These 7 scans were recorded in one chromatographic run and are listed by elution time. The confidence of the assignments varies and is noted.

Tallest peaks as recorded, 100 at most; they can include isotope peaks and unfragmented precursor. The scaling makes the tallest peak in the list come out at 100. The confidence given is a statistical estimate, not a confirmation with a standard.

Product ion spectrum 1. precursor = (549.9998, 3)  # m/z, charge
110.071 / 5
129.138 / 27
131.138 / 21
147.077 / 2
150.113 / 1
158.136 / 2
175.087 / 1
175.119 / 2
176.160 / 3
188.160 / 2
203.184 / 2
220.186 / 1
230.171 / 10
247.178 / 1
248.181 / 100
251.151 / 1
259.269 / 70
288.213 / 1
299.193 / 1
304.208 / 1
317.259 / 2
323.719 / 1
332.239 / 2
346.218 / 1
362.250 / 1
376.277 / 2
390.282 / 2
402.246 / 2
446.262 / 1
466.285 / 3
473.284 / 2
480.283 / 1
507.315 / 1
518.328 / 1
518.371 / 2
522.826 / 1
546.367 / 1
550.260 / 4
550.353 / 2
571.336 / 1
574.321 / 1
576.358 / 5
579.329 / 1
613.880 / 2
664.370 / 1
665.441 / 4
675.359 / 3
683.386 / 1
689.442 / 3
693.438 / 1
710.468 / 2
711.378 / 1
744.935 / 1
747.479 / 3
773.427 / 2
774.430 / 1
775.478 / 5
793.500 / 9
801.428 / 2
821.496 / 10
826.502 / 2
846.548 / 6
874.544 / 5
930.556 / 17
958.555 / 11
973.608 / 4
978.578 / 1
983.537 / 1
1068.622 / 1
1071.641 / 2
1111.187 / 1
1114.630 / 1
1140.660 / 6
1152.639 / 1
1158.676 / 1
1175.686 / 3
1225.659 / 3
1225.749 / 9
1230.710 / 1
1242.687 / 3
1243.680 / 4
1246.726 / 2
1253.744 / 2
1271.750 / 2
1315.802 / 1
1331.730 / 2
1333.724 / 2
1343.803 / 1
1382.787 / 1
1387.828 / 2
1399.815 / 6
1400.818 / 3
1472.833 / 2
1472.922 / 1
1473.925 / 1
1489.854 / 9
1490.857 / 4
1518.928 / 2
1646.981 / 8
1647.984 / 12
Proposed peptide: unknown

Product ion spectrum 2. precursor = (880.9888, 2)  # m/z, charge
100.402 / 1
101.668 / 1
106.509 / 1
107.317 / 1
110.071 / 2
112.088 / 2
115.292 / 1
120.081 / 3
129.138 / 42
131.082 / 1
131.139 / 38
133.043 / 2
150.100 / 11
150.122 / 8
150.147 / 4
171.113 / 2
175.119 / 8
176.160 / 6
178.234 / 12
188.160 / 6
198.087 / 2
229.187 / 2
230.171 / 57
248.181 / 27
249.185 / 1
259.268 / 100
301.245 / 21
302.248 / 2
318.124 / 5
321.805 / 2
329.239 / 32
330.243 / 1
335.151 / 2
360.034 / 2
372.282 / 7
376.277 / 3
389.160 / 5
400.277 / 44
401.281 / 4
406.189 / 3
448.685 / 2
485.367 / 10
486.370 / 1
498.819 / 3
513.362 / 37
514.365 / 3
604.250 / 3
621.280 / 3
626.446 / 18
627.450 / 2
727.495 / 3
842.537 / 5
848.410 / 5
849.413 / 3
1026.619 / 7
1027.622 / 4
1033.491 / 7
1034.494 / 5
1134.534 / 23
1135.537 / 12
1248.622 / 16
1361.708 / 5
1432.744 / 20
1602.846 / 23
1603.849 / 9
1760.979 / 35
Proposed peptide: [TMT6plex]-VALITGGAGGIGSAAC[Carbamidomethyl]R as its M+1 isotope
Reliability: 99%
Chemical formula: C71[13C]4H131N22[15N]O23S; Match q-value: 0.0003; Protein's organism: Bacillus subtilis
Peak assignments: 175.12 y1; 335.15 y2; 406.19 y3; 621.28 y6; 848.41 y9; 1033.49 y12; 1134.53 y13; 329.24 b1; 400.28 b2; 513.36 b3; 626.45 b4; 727.50 b5; 1026.62 b10; 318.12 y2-NH3; 389.16 y3-NH3; 604.25 y6-NH3; 301.25 a1; 372.28 a2; 485.37 a3; 171.11 internal GI; 112.09 imm R-NH3; 133.04 imm C(cam); 230.17 whole tag; 129.14 reporter; 131.14 reporter; 302.25 a1+i; 330.24 b1+i; 401.28 b2+i; 486.37 a3+i; 514.37 b3+i; 627.45 b4+i; 849.41 y9+i; 1027.62 b10+i; 1034.49 y12+i; 1135.54 y13+i

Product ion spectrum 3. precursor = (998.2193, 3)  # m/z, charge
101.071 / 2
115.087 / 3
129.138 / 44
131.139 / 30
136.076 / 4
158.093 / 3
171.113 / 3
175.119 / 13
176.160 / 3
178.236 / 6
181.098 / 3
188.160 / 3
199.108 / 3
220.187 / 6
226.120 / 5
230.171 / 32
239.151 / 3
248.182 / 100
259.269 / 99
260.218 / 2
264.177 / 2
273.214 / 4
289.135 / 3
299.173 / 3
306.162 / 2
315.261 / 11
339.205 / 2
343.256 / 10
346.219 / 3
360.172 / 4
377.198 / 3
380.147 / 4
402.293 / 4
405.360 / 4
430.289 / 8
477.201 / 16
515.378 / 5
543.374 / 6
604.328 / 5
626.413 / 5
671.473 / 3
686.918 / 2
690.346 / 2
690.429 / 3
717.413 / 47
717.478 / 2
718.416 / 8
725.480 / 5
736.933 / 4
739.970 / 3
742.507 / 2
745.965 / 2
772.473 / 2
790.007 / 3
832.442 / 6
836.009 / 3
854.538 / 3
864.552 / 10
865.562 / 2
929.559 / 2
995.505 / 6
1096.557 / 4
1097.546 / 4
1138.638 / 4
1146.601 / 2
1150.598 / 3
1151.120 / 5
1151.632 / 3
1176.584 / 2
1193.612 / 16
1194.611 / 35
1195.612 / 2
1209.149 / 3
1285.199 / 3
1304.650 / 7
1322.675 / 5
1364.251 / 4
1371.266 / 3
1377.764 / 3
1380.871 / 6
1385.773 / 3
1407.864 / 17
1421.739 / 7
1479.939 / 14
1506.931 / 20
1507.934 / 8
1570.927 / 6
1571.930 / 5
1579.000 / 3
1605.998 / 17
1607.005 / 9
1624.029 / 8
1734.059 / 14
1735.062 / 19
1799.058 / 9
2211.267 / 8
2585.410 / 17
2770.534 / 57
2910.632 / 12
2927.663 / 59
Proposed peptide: [TMT6plex]-LSLM[Oxidation]VRPQLSTVVQPTYDIGAVAMR as its M+2 isotope
Reliability: 90%
Other possibilities: [TMT6plex]-LSLM[Oxidation]VRPQLSTVVQ[Deamidated]PTYDIGAVAMR as its M+1 isotope, 5%
Chemical formula: C129[13C]4H225N34[15N]O38S2; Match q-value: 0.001; Protein's organism: Bacillus subtilis
Peak assignments (top candidate): 175.12 y1; 306.16 y2; 377.20 y3; 604.33 y6; 717.41 y7; 832.44 y8; 995.51 y9; 1096.56 y10; 1193.61 y11; 1151.12 y21^2; 343.26 b1; 430.29 b2; 543.37 b3; 1570.93 b12; 158.09 y1-NH3; 289.14 y2-NH3; 360.17 y3-NH3; 1176.58 y11-NH3; 1304.65 y12-NH3; 626.41 b4-CH4SO; 725.48 b5-CH4SO; 1407.86 b11-CH4SO; 1506.93 b12-CH4SO; 1606.00 b13-CH4SO; 1734.06 b14-CH4SO; 315.26 a1; 402.29 a2; 515.38 a3; 101.07 imm Q; 136.08 imm Y; 230.17 whole tag; 129.14 reporter; 131.14 reporter; 718.42 y7+i; 1194.61 y11+i; 1195.61 y11+2i; 1507.93 b12-CH4SO+i; 1571.93 b12+i; 1607.01 b13-CH4SO+i; 1735.06 b14-CH4SO+i

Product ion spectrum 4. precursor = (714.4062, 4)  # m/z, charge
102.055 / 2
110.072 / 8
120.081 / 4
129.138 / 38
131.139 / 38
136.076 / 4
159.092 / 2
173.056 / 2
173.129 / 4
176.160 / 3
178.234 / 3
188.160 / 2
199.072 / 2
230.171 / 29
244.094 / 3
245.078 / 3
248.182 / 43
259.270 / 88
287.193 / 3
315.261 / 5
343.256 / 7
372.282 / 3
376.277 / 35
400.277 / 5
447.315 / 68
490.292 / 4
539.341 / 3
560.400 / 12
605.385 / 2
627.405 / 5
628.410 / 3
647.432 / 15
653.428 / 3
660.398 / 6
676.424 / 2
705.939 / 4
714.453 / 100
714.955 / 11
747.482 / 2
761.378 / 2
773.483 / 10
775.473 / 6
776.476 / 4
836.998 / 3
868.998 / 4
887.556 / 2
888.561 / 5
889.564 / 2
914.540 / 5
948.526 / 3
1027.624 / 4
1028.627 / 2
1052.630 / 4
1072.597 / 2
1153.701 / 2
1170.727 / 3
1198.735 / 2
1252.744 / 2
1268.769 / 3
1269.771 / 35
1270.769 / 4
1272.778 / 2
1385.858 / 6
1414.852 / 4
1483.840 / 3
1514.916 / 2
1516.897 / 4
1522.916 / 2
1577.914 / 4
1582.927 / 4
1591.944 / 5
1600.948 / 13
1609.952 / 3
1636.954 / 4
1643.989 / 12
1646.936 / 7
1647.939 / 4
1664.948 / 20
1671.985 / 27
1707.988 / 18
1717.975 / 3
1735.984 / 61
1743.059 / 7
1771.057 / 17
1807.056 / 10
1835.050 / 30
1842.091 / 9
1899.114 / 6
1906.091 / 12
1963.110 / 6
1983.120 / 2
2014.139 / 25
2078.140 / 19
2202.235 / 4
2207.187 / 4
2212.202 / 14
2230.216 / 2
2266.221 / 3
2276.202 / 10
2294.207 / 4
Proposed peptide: [TMT6plex]-LM[Oxidation]LGILAGRPFYSAVAGDESIAK[TMT6plex] as its M+1 isotope
Reliability: 99%
Chemical formula: C124[13C]8H215N29[15N]2O36S; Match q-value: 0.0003; Protein's organism: Bacillus subtilis
Peak assignments: 376.28 y1; 447.32 y2; 560.40 y3; 647.43 y4; 948.53 y7; 343.26 b1; 490.29 b2; 660.40 b4; 773.48 b5; 1170.73 b9; 1414.85 b11; 1577.91 b12; 1664.95 b13; 1735.98 b14; 1835.05 b15; 1906.09 b16; 1963.11 b17; 2078.14 b18; 2207.19 b19; 2294.21 b20; 1153.70 b9-NH3; 1600.95 b13-CH4SO; 1646.94 b13-H2O; 1671.99 b14-CH4SO; 1717.98 b14-H2O; 1771.06 b15-CH4SO; 1842.09 b16-CH4SO; 1899.11 b17-CH4SO; 2014.14 b18-CH4SO; 2230.22 b20-CH4SO; 2276.20 b20-H2O; 315.26 a1; 1636.95 a13; 1707.99 a14; 1807.06 a15; 2266.22 a20; 173.06 internal GD; 244.09 internal AGD; 245.08 internal DE; 102.06 imm E; 120.08 imm F; 136.08 imm Y; 230.17 whole tag; 129.14 reporter; 131.14 reporter; 1647.94 b13-H2O+i

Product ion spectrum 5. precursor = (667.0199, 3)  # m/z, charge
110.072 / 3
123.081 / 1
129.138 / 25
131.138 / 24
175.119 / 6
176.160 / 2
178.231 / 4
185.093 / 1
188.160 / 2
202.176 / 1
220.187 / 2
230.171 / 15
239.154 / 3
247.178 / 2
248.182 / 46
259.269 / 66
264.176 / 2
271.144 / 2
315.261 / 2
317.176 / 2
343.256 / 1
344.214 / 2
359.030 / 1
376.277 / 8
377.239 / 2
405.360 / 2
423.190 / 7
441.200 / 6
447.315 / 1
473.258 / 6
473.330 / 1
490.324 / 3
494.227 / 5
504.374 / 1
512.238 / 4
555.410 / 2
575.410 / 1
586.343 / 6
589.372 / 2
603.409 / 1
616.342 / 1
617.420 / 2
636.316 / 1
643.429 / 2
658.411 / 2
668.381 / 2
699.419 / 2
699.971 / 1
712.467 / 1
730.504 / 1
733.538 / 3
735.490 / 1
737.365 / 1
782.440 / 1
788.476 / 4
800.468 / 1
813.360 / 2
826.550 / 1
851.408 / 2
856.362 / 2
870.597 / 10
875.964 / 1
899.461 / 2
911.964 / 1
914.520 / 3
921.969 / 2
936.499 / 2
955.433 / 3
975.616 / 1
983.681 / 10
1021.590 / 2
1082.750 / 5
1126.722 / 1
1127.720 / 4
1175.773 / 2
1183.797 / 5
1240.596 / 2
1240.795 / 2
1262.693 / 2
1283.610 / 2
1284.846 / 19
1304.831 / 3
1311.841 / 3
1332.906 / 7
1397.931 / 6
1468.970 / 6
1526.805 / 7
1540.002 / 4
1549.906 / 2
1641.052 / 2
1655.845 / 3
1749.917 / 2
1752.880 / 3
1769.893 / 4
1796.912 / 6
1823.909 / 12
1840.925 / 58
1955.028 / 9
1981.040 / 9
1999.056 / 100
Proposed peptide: no confident match

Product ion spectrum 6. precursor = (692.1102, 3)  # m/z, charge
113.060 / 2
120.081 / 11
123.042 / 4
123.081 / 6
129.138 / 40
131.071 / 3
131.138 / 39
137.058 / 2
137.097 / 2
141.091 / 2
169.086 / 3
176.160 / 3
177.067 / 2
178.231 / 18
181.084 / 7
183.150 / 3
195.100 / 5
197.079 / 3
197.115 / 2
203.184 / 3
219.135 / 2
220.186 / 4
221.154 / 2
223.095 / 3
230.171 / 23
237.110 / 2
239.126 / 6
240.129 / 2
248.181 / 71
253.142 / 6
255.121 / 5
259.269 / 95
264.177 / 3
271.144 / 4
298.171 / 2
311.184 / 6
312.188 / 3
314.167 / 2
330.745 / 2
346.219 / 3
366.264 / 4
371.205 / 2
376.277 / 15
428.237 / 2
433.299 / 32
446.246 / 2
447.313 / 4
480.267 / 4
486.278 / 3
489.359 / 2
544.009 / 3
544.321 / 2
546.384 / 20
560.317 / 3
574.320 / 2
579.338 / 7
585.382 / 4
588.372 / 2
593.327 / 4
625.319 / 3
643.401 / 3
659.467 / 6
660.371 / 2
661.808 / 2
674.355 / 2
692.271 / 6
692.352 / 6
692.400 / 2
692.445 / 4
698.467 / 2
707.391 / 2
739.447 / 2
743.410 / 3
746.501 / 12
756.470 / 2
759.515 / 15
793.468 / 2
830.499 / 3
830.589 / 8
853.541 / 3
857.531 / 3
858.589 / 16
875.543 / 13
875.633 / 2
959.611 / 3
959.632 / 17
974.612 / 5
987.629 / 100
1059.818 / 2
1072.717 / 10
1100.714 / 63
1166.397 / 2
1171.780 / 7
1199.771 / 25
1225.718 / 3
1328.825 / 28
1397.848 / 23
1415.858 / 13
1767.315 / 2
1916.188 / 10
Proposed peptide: [TMT6plex]-K[TMT6plex]TAVELVESLLGK[TMT6plex]
Reliability: 99%
Chemical formula: C86[13C]12H171N18[15N]3O26; Mass error: +3.4 ppm; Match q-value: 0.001; Protein's organism: Bacillus subtilis
Peak assignments: 376.28 y1; 433.30 y2; 546.38 y3; 659.47 y4; 746.50 y5; 875.54 y6; 974.61 y7; 759.52 b3; 858.59 b4; 987.63 b5; 1100.71 b6; 1199.77 b7; 1328.83 b8; 1415.86 b9; 857.53 y6-H2O; 1397.85 b9-H2O; 830.59 a4; 959.63 a5; 1072.72 a6; 1171.78 a7; 230.17 whole tag; 129.14 reporter; 131.14 reporter

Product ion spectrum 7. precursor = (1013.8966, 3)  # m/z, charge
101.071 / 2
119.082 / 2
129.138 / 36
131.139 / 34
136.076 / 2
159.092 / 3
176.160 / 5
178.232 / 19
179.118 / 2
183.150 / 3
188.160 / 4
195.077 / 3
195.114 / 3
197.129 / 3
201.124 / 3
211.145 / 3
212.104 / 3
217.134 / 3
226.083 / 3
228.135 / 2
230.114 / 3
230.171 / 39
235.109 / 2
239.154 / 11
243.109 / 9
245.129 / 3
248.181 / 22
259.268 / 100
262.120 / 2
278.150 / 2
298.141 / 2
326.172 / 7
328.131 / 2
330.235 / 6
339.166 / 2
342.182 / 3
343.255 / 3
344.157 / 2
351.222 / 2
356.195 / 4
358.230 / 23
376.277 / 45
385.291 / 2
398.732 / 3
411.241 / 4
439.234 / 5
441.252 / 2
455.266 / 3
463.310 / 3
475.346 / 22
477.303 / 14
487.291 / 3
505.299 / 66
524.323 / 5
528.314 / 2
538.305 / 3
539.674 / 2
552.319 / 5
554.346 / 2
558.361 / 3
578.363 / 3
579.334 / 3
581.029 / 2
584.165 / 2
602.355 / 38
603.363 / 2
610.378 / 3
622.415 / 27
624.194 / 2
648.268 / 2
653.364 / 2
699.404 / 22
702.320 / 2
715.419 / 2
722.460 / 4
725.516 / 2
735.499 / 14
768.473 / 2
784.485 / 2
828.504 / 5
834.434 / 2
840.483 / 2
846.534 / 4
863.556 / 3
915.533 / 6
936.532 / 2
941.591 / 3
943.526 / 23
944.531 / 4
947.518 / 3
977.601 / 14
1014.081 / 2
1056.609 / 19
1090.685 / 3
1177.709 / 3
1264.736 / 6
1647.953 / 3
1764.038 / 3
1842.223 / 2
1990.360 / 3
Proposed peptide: [TMT6plex]-QFPPPFLTQNFDLSSINQLFVK[TMT6plex] as its M+1 isotope
Reliability: 90%
Other possibilities: [TMT6plex]-QFPPPFLTQN[Deamidated]FDLSSINQLFVK[TMT6plex], 5%
Chemical formula: C139[13C]8H222N30[15N]2O37; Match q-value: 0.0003; Protein's organism: Bacillus subtilis
Peak assignments (top candidate): 376.28 y1; 475.35 y2; 622.42 y3; 735.50 y4; 863.56 y5; 977.60 y6; 1090.69 y7; 1177.71 y8; 358.23 b1; 505.30 b2; 602.36 b3; 699.40 b4; 943.53 b6; 1056.61 b7; 846.53 y5-NH3; 487.29 b2-H2O; 330.24 a1; 477.30 a2; 915.53 a6; 195.11 internal PP; 201.12 internal LS; 212.10 internal TQ-H2O; 217.13 internal FP-CO; 228.14 internal IN; 230.11 internal TQ; 243.11 internal QN; 245.13 internal FP; 262.12 internal NF; 342.18 internal FPP; 344.16 internal TQN; 356.20 internal INQ; 439.23 internal FPPP; 455.27 internal PPFL; 552.32 internal PPPFL; 653.36 internal PPPFLT; 101.07 imm Q; 230.17 whole tag; 129.14 reporter; 131.14 reporter; 603.36 b3+i; 944.53 b6+i

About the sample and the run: The sample was obtained from Bacillus subtilis PY79. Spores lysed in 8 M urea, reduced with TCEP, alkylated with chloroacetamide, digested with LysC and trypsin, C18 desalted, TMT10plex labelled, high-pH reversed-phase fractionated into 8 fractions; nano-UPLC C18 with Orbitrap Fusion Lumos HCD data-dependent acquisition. Sample details: strain: PY79; material: mature spores; extract: high pH reversed-phase peptide fraction; fraction: 8. Enzyme: trypsin.